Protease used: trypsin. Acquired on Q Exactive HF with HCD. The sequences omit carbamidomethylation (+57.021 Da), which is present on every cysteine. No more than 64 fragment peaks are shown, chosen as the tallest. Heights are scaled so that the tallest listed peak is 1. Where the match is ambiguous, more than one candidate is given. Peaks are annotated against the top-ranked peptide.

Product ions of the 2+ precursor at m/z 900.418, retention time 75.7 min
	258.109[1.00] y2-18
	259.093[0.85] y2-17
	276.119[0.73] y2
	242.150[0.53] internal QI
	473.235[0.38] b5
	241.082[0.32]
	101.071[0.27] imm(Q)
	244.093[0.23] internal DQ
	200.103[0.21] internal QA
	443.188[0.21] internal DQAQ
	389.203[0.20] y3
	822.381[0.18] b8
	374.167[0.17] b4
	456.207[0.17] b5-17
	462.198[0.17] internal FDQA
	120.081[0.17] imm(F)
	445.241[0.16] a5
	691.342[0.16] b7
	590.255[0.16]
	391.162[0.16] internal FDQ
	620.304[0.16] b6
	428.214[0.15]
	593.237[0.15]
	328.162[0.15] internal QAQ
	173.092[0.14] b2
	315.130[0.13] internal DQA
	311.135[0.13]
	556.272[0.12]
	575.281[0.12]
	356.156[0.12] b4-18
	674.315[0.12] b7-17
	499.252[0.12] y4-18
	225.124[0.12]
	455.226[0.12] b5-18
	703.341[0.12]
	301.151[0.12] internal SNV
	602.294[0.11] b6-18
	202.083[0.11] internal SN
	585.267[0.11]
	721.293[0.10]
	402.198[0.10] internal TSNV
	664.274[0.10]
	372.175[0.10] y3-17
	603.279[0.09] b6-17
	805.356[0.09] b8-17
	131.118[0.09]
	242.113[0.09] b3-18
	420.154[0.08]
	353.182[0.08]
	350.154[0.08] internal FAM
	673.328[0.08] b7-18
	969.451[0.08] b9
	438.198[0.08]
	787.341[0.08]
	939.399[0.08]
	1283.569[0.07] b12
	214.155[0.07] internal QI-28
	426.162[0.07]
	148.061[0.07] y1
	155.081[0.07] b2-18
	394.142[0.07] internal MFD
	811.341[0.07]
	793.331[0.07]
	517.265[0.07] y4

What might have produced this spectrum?
1. ATSNVFAMFDQAQIQE, 99%

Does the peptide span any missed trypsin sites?
None were missed.

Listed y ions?
y1, y2, y3 and y4.

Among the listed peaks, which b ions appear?
b2, b4, b5, b6, b7, b8, b9 and b12.